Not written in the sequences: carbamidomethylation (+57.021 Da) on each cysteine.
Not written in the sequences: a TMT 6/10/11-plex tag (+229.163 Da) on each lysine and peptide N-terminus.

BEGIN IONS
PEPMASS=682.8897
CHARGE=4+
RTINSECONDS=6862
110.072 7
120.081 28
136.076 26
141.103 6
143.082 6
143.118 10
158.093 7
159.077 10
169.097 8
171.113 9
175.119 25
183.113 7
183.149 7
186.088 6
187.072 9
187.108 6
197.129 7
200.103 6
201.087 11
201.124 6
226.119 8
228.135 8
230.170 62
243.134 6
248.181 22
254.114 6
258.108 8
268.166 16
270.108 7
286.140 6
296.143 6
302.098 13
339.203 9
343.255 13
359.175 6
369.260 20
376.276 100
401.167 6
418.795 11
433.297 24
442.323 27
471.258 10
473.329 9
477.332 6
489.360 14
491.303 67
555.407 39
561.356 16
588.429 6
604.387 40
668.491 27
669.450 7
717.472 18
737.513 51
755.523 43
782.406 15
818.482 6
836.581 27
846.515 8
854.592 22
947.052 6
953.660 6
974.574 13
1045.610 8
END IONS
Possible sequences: {"LVLLSVVADDAESAAAGAELLDK": "99%"}
Modified residues: only the fixed ones
Molecular formula: C115[13C]8H208N26[15N]2O40
Backbone bonds with an ion: 14 of 22
Species: Synechococcus elongatus
Measured neutral mass: 2727.530 Da
Explained peaks:
ion	m/z
y1	376.276
y2	491.303
y3	604.387
y4	717.472
y5	846.515
y7	974.574
y8	1045.610
b1	343.255
b2	442.323
b3	555.407
b4	668.491
b5	755.523
b6	854.592
b7	953.660
b5-H2O	737.513
b6-H2O	836.581
int(AA)	143.082
int(VA-CO)	143.118
int(SA)	159.077
int(SV-H2O)	169.097
int(VA)	171.113
int(LS-H2O)	183.113
int(AD)	187.072
int(SV)	187.108
int(AAG)	200.103
int(AE)	201.087
int(LS)	201.124
int(EL)	243.134
int(GAE)	258.108
int(VAD)	286.140
int(ADD)	302.098
int(VADD)	401.167
tag ion	230.170

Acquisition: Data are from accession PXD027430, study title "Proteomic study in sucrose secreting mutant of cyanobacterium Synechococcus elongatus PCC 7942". Biological source: Synechococcus elongatus PCC 7942 = FACHB-805. Sample details: strain: PCC 7942. Enzyme: trypsin. MS/MS acquired on Q Exactive HF.